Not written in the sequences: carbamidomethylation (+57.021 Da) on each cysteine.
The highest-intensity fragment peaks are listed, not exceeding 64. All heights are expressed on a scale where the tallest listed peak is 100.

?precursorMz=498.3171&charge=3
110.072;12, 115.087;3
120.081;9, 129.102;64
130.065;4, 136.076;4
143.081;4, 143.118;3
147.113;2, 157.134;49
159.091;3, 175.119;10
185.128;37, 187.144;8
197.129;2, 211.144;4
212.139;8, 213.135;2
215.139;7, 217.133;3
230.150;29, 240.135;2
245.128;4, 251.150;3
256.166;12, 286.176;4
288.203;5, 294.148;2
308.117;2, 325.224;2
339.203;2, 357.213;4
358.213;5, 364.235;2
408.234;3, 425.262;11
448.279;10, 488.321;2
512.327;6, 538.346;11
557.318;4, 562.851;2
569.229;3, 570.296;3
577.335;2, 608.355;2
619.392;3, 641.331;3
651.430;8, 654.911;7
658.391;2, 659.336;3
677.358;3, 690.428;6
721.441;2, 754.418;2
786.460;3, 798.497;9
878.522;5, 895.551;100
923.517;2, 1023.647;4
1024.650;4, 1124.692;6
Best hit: LAALTKPFLLHLR
Assignment confidence: very high, 99%
Mods: none; Molecular formula: C72H121N19O15; Calculated mass: 1491.9290 Da; Precursor mass error: +0.3 ppm; Matched intensity: 77%; Bonds covered: 12 of 12
Fragment ions: 175.119 is y1, 288.203 is y2, 425.262 is y3, 213.135 is y3(2+), 538.346 is y4, 651.430 is y5, 798.497 is y6, 895.551 is y7, 448.279 is y7(2+), 1023.647 is y8, 512.327 is y8(2+), 1124.692 is y9, 562.851 is y9(2+), 619.392 is y10(2+), 654.911 is y11(2+), 690.428 is y12(2+), 185.128 is b2, 256.166 is b3, 408.234 is y3-17, 878.522 is y7-17, 157.134 is a2, 115.087 is int(AA-28), 143.081 is int(AA), 187.144 is int(LT-28), 197.129 is int(LT-18), 212.139 is int(TK-18), 215.139 is int(LT), 217.133 is int(PF-28), 230.150 is int(TK), 245.128 is int(PF), 251.150 is int(LH), 286.176 is int(ALT), 357.213 is int(AALT), 358.213 is int(PFL), 364.235 is int(LLH), 608.355 is int(PFLLH), 721.441 is int(PFLLHL), 110.072 is immonium H, 120.081 is immonium F, 1024.650 is y8 13C

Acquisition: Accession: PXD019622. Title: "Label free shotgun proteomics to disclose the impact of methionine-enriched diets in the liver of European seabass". Taxon: Dicentrarchus labrax. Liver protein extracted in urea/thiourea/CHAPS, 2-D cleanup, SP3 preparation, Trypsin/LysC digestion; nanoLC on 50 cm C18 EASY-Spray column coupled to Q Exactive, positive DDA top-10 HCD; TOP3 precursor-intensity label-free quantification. The sample was digested using trypsin. The instrument was Q Exactive.